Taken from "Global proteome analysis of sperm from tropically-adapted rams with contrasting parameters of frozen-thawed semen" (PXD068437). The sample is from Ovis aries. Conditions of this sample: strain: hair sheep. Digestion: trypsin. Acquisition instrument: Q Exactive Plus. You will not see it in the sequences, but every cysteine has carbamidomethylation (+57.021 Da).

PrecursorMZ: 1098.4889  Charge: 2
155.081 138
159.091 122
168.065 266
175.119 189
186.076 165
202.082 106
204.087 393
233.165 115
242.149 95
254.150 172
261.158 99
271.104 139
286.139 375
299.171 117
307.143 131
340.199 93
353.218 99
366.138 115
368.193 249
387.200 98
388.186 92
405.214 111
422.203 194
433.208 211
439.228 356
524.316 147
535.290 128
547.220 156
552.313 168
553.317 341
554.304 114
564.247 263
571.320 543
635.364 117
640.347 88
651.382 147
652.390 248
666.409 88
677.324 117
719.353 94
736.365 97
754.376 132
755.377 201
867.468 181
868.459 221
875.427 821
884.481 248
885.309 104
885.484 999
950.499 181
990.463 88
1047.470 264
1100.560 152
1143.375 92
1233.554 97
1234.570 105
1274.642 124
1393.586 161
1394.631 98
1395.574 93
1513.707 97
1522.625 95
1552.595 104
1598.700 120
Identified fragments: 307.143 is y2+; 564.247 is y4+; 677.324 is y5+; 875.427 is y7+; 990.463 is y8+; 1047.470 is y9+; 1233.554 is y10+; 1393.586 is y11+; 1522.625 is y12+; 286.139 is b3+; 433.208 is b4+; 547.220 is y4-NH3+; 405.214 is a4+; 159.091 is immonium W
Leading candidate: GDLFLQECWGDPTIQECK
Estimated probability: 99%
Lower-ranked matches: none found
Formula: C95H142N24O32S2
Precursor mass error: -1.4 ppm
Matched intensity: 25%
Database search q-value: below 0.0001
From protein: WAP four-disulfide core domain 11 (WFDC11, A0AC11BT85)
Measured neutral mass: 2194.963 Da